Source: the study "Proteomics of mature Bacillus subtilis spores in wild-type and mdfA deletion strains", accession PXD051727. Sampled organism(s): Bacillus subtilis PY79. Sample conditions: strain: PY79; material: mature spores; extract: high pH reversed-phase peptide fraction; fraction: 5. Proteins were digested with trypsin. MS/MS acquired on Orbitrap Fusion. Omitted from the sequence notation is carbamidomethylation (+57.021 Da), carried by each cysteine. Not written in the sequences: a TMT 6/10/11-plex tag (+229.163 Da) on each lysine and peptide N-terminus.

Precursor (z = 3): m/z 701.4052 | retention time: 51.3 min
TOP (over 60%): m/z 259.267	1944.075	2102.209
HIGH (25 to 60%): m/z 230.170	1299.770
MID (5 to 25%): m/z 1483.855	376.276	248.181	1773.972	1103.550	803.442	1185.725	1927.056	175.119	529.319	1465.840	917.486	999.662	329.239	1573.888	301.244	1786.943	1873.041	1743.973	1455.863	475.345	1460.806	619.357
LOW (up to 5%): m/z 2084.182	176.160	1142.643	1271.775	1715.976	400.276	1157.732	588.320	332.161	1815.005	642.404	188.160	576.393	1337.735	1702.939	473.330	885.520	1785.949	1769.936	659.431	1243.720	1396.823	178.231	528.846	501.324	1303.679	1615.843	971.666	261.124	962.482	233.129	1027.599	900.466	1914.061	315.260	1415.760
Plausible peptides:
* VAEIKGENPSPYAIR - high, 99%
PTMs: only the fixed ones
Formula: C89[13C]8H158N22[15N]2O27
Precursor error: +0.0 ppm
Matched intensity: 52%
Cleavages seen: 13 of 14
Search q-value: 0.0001
Source protein: Spore germination lipase LipC (lipC, P42969)
Location: 118-132
Precursor neutral mass: 2101.194 Da
Fragment ions:
| m/z | ion |
|---|---|
| 2102.209 | parent |
| 230.170 | cleaved tag |
| 1299.770 | b(8) |
| 1483.855 | b(10) |
| 1773.972 | y(14) |
| 1103.550 | y(10) |
| 803.442 | y(7) |
| 1185.725 | b(7) |
| 175.119 | y(1) |
| 529.319 | b(3) |
| 1465.840 | b(10)-H2O |
| 917.486 | y(8) |
| 999.662 | b(5) |
| 329.239 | b(1) |
| 1573.888 | y(12) |
| 301.244 | a(1) |
| 1743.973 | b(12) |
| 1455.863 | a(10) |
| 1460.806 | y(11) |
| 619.357 | y(5) |
| 1271.775 | a(8) |
| 1715.976 | a(12) |
| 400.276 | b(2) |
| 1157.732 | a(7) |
| 332.161 | int PYA |
| 1815.005 | b(13) |
| 642.404 | b(4) |
| 1702.939 | y(13) |
| 1396.823 | b(9) |
| 528.846 | b(6)++ |
| 501.324 | a(3) |
| 971.666 | a(5) |
| 900.466 | y(8)-NH3 |